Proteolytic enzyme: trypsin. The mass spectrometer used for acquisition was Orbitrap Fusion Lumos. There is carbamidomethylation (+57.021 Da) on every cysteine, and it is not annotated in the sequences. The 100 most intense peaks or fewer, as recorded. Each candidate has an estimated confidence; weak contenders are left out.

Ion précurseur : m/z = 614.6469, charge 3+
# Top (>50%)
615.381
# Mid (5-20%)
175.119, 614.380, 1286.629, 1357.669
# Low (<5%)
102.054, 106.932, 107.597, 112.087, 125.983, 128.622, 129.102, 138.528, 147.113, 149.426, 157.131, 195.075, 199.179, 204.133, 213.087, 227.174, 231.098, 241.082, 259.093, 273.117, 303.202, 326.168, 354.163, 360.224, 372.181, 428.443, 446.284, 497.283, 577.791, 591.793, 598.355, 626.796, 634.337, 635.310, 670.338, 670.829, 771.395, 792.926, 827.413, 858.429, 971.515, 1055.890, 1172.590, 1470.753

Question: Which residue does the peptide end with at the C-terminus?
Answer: Lysine (K).

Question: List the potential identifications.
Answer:
* EEILANGGSLSHHHGVGK | very high

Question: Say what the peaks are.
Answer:
mz,ion
147.11,y(1) +K
204.13,y(2) +G
303.20,y(3) +V
360.22,y(4) +G
497.28,y(5) +H
634.34,y(6) +H
771.40,y(7) +H
858.43,y(8) +S
971.52,y(9) +L
1172.59,y(12) +GGS
1286.63,y(13) +N
1357.67,y(14) +A
1470.75,y(15) +L
259.09,b(2) +EE
372.18,b(3) +I
670.34,b(6) +LAN
129.10,y(1)-H2O
577.79,y(12)-H2O++
635.31,y(13)-NH3++
670.83,y(14)-NH3++
241.08,b(2)-H2O
354.16,b(3)-H2O
102.05,a(1)
231.10,a(2)
199.18,IL-CO internal
227.17,IL internal